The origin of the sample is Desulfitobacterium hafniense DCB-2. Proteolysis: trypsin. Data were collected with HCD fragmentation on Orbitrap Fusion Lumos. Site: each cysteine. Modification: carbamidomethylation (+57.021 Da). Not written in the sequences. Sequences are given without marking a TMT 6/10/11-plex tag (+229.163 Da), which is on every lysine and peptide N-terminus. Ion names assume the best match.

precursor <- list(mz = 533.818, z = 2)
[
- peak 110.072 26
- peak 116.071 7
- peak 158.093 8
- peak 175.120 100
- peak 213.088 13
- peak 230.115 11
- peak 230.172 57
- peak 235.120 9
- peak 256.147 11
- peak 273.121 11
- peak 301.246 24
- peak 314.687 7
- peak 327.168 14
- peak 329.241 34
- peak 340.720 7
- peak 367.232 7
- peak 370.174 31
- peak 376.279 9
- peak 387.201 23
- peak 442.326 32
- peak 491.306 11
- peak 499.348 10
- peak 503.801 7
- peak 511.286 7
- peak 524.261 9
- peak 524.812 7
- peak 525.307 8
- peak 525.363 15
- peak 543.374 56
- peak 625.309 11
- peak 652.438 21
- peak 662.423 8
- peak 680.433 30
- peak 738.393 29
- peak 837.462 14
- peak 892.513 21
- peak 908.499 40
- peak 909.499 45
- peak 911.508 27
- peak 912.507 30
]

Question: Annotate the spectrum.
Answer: y1+ 175.120; y3+ 387.201; y4+ 524.261; y5+ 625.309; y6+ 738.393; b1+ 329.241; b2+ 442.326; b3+ 543.374; b4+ 680.433; b4++ 340.720; b6+ 892.513; y1-NH3+ 158.093; y2-NH3+ 273.121; y3-NH3+ 370.174; b3-H2O+ 525.363; b4-H2O+ 662.423; a1+ 301.246; a4+ 652.438; prec-H2O++ 524.812; prec-NH3++ 525.307; PD internal 213.088; HP internal 235.120; immonium H 110.072; intact tag 230.172

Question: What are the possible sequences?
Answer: VLTHPDR (confidence 99%)

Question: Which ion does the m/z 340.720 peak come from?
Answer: m/z 340.720 corresponds to b4++, i.e. the first 4 residues (VLTH), charge 2+.